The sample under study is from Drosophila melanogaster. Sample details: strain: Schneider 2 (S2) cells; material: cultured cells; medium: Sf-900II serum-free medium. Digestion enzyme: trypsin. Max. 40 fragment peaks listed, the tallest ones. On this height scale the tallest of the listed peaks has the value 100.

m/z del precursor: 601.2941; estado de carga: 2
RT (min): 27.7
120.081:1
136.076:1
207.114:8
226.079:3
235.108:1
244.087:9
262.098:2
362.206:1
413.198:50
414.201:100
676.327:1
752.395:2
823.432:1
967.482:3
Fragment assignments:
362.206 y4
752.395 y8
823.432 y9
967.482 y11
235.108 b2
207.114 a2
120.081 immonium F
136.076 immonium Y
Peptide matches: {"SFGSAGGYLAGSK": "90%"}
Calculated mass: 1200.5775 Da
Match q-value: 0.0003
Source protein: serine C-palmitoyltransferase (lace, Q9U912)
Location: 426-438
Measured neutral mass: 1200.574 Da
Order not shown by the fragments: S1-F2, G3-S4, G6-L9, A10-K13